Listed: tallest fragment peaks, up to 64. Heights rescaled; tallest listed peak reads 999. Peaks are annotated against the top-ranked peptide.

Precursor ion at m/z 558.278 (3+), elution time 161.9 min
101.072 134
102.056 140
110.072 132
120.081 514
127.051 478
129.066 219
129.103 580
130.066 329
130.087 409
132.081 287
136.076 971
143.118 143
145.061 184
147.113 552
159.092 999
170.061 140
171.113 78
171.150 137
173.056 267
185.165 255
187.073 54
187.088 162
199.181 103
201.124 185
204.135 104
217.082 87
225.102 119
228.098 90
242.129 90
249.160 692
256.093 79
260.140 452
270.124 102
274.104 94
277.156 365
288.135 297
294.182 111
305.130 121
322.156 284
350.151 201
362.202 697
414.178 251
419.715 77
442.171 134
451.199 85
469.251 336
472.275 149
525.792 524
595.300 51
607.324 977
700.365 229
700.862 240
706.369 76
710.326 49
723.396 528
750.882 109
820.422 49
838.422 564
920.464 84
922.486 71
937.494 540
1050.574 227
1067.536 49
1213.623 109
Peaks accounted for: 147.113 is y1 +K; 294.182 is y2 +F; 723.396 is y5 +SRW; 362.202 is y5(2+); 838.422 is y6 +D; 419.715 is y6(2+); 937.494 is y7 +V; 469.251 is y7(2+); 1050.574 is y8 +L; 525.792 is y8(2+); 607.324 is y9(2+) +Y; 700.365 is y10(2+) +W; 750.882 is y11(2+) +T; 173.056 is b2 +GD; 274.104 is b3 +T; 129.103 is y1-18; 130.087 is y1-17; 277.156 is y2-17; 706.369 is y5-17; 920.464 is y7-17; 256.093 is b3-18; 442.171 is b4-18; 145.061 is a2; 217.082 is int(DT); 260.140 is int(TW-28); 270.124 is int(TW-18); 288.135 is int(TW); 322.156 is int(WY-28); 350.151 is int(WY); 451.199 is int(TWY); 120.081 is immonium F; 136.076 is immonium Y; 159.092 is immonium W; 700.862 is y10(2+)+i
ID: GDTWYLVDSRWFK (prob. 99%)
Molecular formula: C80H109N19O21
Protein: Ubiquitin carboxyl-terminal hydrolase 15 (USP15, Q9Y4E8)
Residues: 27-39
Species: Homo sapiens
Precursor neutral mass: 1671.812 Da
Order taken from the database: G1-D2, S9-W11

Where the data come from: The sample was prepared from Homo sapiens. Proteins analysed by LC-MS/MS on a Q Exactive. Sample details: method: Q Exactive, LC-MS/MS. Protease used: trypsin. Fragmentation: HCD.